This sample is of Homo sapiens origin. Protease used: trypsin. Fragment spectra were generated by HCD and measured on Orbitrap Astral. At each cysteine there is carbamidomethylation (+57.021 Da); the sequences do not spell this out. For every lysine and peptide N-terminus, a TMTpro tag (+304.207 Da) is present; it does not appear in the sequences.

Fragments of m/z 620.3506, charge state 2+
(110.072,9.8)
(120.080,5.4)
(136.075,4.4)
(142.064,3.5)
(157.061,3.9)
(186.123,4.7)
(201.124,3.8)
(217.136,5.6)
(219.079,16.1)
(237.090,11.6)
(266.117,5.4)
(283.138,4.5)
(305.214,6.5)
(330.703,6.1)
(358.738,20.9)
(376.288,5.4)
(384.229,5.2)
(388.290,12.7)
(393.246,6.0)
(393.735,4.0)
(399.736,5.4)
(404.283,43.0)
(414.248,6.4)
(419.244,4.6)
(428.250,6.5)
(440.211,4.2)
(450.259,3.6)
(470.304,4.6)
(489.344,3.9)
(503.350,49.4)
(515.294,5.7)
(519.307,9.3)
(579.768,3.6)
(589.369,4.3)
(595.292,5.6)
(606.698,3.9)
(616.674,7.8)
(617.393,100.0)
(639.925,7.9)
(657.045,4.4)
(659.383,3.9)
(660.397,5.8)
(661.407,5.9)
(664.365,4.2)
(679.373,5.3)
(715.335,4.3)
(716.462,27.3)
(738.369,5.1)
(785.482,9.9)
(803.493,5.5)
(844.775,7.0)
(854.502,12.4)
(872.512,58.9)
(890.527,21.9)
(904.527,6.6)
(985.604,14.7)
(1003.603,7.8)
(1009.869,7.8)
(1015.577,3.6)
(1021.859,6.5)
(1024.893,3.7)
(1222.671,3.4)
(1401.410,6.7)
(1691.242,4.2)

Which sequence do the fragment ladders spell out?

Given a precursor m/z of 620.3506 and a charge of 2+, the neutral mass equals 1238.687 Da.

b-ion ladder, read starting at the N-terminus, from a single proton (1.007):
b1 404.283: +403.276 = V with the terminal +304.21
b2 503.350: +99.067 = V
b3 617.393: +114.043 = N
b4 716.462: +99.069 = V
b5 803.493: +87.031 = S
b6 890.527: +87.034 = S
b7 1003.603: +113.076 = L/I
How far from the last b ion to MH+ minus water? 218.08 = a mass that would fit A + M(+15.99), or M + S

Combined: VVNVSSL<gap 218.08>. These steps give only the mass of each gap. Mass does not tell L from I, so L stands for either.

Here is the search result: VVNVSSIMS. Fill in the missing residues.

The gap of 218.08 is MS, calculated 218.073.
The whole peptide comes to 1238.687 Da, against 1238.687 measured.

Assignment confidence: very strong, 99%
Peak labels: internal-SI at 201.12, y2-H2O at 219.08, y2 at 237.09, tag ion at 305.21, a1 at 376.29, b1 at 404.28, b2 at 503.35, b3 at 617.39, b4 at 716.46, b5-H2O at 785.48, b5 at 803.49, b6-H2O at 872.51, b6 at 890.53, b7-H2O at 985.60, b7 at 1003.60